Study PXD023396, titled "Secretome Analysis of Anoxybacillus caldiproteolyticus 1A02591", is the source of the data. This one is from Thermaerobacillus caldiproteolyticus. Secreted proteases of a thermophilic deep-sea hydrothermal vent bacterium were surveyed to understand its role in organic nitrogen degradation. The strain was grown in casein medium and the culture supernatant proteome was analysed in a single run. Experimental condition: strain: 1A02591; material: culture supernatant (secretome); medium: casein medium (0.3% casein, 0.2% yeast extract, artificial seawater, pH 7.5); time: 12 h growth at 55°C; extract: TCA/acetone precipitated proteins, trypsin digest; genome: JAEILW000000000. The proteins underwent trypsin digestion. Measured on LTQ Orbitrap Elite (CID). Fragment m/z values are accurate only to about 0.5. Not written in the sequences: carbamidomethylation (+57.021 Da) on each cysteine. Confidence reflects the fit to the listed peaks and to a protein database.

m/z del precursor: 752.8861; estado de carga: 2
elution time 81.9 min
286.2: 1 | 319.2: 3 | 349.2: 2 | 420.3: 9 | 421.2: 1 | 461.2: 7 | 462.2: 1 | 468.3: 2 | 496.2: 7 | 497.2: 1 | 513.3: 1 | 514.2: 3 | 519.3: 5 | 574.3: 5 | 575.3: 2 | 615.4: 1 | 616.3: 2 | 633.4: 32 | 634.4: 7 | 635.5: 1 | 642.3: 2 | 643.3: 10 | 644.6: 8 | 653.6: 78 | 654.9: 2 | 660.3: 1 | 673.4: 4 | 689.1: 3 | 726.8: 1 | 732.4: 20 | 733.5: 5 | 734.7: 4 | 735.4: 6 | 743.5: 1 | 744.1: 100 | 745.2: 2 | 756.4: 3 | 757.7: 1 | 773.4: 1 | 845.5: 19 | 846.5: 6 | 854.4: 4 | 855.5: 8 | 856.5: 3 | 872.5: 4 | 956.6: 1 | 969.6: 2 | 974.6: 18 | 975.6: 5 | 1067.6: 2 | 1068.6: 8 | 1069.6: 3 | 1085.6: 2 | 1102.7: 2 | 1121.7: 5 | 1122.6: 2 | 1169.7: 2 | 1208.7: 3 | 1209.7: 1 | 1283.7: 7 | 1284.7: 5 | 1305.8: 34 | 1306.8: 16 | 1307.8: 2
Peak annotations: 319.2 is y(3), 420.3 is y(4), 519.3 is y(5), 633.4 is y(6), 732.4 is y(7), 845.5 is y(8), 974.6 is y(9), 1121.7 is y(10), 1208.7 is y(11), 1305.8 is y(12), 653.6 is y(12)^2, 689.1 is y(13)^2, 773.4 is b(7), 872.5 is b(8), 1085.6 is b(10), 514.2 is b(5)-17, 642.3 is b(6)-18, 643.3 is b(6)-17, 756.4 is b(7)-17, 854.4 is b(8)-18, 855.5 is b(8)-17, 1067.6 is b(10)-18, 1068.6 is b(10)-17, 1283.7 is b(12)-18, 744.1 is parent-18^2, 421.2 is y(4) 13C, 634.4 is y(6) 13C, 733.5 is y(7) 13C, 846.5 is y(8) 13C, 856.5 is b(8)-17 13C, 975.6 is y(9) 13C, 1069.6 is b(10)-17 13C, 1122.6 is y(10) 13C, 1209.7 is y(11) 13C, 1306.8 is y(12) 13C
Top hit: QAPSFELVNVTDGK, 99%
Modified residues: none | Chemical formula: C66H105N17O23 | Theoretical neutral mass: 1503.7569 Da | Precursor error: +0.5 ppm | Bond coverage: 11 of 13 | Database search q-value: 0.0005 | Source protein: Peroxiredoxin (HNR31_002113, A0A7V9Z7E9) | Residues: 14-27 | Order not shown by the fragments: D12-K14